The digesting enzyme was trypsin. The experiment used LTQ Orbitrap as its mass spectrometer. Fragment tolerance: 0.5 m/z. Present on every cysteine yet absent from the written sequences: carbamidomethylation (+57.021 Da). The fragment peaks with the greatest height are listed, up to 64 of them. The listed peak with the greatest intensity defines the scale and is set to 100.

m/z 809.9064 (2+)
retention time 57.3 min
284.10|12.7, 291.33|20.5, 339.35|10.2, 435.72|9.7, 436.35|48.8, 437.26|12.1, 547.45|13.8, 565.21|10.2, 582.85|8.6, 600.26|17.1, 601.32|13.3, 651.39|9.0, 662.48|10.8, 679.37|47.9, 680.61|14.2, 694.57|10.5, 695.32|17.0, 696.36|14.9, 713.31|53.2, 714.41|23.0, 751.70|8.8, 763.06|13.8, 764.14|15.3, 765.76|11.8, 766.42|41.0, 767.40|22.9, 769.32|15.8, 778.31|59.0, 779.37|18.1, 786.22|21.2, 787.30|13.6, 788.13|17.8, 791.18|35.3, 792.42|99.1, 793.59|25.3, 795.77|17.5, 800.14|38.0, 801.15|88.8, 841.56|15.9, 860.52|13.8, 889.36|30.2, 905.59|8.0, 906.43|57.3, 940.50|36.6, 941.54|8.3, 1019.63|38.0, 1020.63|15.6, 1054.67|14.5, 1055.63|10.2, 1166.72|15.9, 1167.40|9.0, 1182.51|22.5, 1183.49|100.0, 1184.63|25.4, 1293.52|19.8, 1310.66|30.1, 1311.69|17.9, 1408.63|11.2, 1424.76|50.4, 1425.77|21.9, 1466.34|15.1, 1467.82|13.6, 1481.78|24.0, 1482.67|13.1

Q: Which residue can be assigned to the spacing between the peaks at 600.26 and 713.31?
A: The difference is 113.05, which corresponds to leucine or isoleucine (L/I), residue mass 113.08.

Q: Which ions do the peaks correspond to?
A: 339.35 -> y2 +WK(+6.02) | 436.35 -> y3 +P | 565.21 -> y4 +E | 679.37 -> y5 +N | 778.31 -> y6 +V | 906.43 -> y7 +Q | 1019.63 -> y8 +I | 1182.51 -> y9 +Y | 1310.66 -> y10 +Q | 1424.76 -> y11 +N | 1481.78 -> y12 +G | 600.26 -> b5 | 713.31 -> b6 +I | 940.50 -> b8 +QV | 1183.49 -> b10 +NE | 695.32 -> b6-H2O | 801.15 -> p-H2O++ | 714.41 -> b6 iso1 | 779.37 -> y6 iso1 | 941.54 -> b8 iso1 | 1020.63 -> y8 iso1 | 1184.63 -> b10 iso1 | 1311.69 -> y10 iso1 | 1425.77 -> y11 iso1 | 1482.67 -> y12 iso1

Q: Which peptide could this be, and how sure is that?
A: HGNQYIQVNEPWK(+6.02) (high)

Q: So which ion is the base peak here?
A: What appears at m/z 1183.49 is b10, namely the first 10 residues (HGNQYIQVNE), charge 1+.

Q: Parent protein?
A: Methionine--tRNA ligase, cytoplasmic (Mars1, Q68FL6), residues 716 to 728.

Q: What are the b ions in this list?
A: b5, b6, b8 and b10.

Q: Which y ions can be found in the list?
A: y2, y3, y4, y5, y6, y7, y8, y9, y10, y11 and y12.